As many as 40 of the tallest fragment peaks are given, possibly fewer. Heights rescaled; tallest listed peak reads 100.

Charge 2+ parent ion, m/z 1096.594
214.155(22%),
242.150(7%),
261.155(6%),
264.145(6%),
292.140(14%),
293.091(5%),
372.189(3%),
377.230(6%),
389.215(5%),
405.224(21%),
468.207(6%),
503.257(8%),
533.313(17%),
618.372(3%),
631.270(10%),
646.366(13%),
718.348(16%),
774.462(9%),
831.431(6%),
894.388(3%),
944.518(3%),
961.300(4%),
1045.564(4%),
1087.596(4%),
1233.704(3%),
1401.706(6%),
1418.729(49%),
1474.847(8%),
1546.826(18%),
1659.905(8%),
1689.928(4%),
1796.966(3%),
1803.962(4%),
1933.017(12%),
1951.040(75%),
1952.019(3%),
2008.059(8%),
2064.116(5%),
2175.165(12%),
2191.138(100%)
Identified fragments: 261.155 [y3]; 389.215 [y4]; 503.257 [y5]; 718.348 [y7]; 831.431 [y8]; 944.518 [y9]; 1045.564 [y10]; 1418.729 [y13]; 1546.826 [y14]; 1659.905 [y15]; 1796.966 [y16]; 1951.040 [y18]; 2064.116 [y19]; 242.150 [b2]; 646.366 [b6]; 774.462 [b7]; 1474.847 [b13]; 1689.928 [b15]; 1803.962 [b16]; 372.189 [y4-NH3]; 1401.706 [y13-NH3]; 1933.017 [y18-H2O]; 214.155 [a2]; 618.372 [a6]; 1087.596 [precursor-H2O²⁺]; 292.140 [internal-PGH]; 405.224 [internal-LPGH]
Top candidate: (cam)-ALPGHLKPFETLLSQNQGGK
Reliability: fairly confident
Mods: carbamidomethylation on the N-terminus | Formula: C98H158N28O29 | Bond coverage: 13 of 19 | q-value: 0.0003 | Measured neutral mass: 2191.173 Da | Order taken from the database: P3-G4, P8-E10, S14-Q15, G18-K20

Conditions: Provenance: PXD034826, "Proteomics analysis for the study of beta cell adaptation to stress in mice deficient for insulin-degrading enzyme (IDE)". Sampled organism(s): Mus musculus. Sample details: strain: NOD; material: pancreatic islets. Digestion was done with trypsin. Source instrument: timsTOF. Peaks come from MaxQuant's processed lists, in which most multiply charged fragments are given as 1+.